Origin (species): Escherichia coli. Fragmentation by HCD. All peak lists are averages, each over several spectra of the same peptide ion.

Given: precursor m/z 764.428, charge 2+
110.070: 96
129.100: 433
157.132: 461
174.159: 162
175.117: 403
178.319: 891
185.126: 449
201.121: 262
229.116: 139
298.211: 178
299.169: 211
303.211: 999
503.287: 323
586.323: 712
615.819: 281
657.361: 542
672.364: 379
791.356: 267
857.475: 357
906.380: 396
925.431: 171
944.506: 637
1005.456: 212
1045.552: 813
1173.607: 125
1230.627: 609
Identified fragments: y1 +R (175.12); y2 +K (303.21); y5 +PAD (586.32); y6 +A (657.36); y8 +SL (857.48); y9 +S (944.51); y10 +T (1045.55); y11 +Q (1173.61); y12 +G (1230.63); y12++ (615.82); y13++ +I (672.36); b2 +AI (185.13); b3 +I (298.21); a2 (157.13); int SL (201.12); int IGQ (299.17)
Proposed sequence: AIIGQTSSLAPADKR
Chance of being right: 99%
PTMs: none
Chemical formula: C65H114N20O22
Calculated mass: 1526.8417 Da
Bond coverage: 10 of 14
From protein: Thymidine phosphorylase (deoA, P07650)
Position in protein: 152-166